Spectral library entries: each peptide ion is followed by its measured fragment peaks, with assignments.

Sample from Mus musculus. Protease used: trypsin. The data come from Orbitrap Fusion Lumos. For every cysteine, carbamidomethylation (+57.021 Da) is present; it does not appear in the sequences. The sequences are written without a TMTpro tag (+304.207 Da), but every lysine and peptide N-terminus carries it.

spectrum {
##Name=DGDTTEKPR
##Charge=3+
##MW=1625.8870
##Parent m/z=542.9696
mass | int | assignment
---: | ---: | ---:
110.071 | 12 | 
136.075 | 7 | 
158.092 | 6 | y1-17
175.118 | 22 | y1
230.170 | 17 | 
255.145 | 7 | y2-17
272.171 | 9 | y2
289.161 | 7 | 
305.214 | 25 | intact tag
323.224 | 9 | 
388.287 | 15 | 
418.204 | 9 | 
420.240 | 10 | b1
434.256 | 19 | 
451.319 | 24 | 
491.277 | 100 | 
508.341 | 10 | 
521.288 | 8 | 
588.330 | 7 | 
592.288 | 12 | b3
604.333 | 9 | y8^2
630.283 | 9 | 
717.315 | 14 | 
828.347 | 6 | 
880.490 | 10 | 
928.540 | 6 | 
929.540 | 12 | 
942.425 | 22 | 
1035.610 | 20 | y6
1052.538 | 11 | 
1298.633 | 16 | 
1306.625 | 6 | 
1308.619 | 6 | 
1309.637 | 8 | 
1312.641 | 15 | 
1314.651 | 12 | 
1316.656 | 18 | 
1318.655 | 11 | 
1470.772 | 44 | 
1626.328 | 18 | 
}
Posterior probability: 0.99